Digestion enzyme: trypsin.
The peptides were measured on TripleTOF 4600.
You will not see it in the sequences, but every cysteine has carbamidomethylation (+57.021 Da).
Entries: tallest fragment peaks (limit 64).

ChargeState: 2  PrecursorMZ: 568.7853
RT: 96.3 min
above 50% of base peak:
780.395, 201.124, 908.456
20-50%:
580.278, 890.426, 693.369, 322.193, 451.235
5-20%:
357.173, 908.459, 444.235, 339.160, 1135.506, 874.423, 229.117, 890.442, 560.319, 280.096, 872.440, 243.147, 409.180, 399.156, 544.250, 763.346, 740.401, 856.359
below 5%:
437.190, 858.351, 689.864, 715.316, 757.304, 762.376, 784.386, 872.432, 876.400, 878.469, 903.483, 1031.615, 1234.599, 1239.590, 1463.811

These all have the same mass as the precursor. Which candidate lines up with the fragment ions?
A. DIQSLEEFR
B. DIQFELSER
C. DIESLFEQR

A, i.e. DIQSLEEFR. Matched b and y ions stand at 8 for A, 4 for B and 2 for C.

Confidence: high
Fragment annotation:
y2 +FR: 322.193
y3 +E: 451.235
y4 +E: 580.278
y5 +L: 693.369
y6 +S: 780.395
y7 +Q: 908.456
b2 +DI: 229.117
b3 +Q: 357.173
y6-H2O: 762.376
y7-H2O: 890.442
b3-H2O: 339.160
a2: 201.124